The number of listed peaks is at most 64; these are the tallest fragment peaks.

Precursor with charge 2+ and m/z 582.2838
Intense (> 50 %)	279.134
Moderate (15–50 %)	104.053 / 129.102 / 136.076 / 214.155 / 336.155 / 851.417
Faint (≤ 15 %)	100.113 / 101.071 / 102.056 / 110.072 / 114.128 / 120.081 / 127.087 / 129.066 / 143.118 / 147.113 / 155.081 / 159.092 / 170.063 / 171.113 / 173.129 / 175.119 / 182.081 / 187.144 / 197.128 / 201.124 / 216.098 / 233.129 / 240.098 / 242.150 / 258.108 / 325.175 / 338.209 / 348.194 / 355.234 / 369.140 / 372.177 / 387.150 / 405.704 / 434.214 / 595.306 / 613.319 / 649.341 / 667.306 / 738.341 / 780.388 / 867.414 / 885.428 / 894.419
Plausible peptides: {"QIIEEQSGPY": 0.99}
Molecular formula: C51H78N12O19
Calculated mass: 1162.5506 Da
Explained intensity: 55%
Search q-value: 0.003
Protein match: Disks large homolog 1 (Dlg1, Q811D0)
Species: Mus musculus
Fragment assignments:
- y1, 182.081
- y2, 279.134
- y3, 336.155
- b2, 242.150
- b3, 355.234
- b5, 613.319
- b8, 885.428
- b3-NH3, 338.209
- b5-H2O, 595.306
- b8-H2O, 867.414
- a1, 101.071
- a2, 214.155
- internal-GP-CO, 127.087
- internal-GP, 155.081
- internal-QS, 216.098
- internal-EQ-H2O, 240.098
- internal-EQ, 258.108
- internal-EEQ-H2O, 369.140
- internal-IEE, 372.177
- internal-EEQ, 387.150
- Imm-E, 102.056
- Imm-Y, 136.076

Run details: The sample comes from Mus musculus. The enzyme used for digestion was trypsin. The experiment used Q Exactive as its mass spectrometer.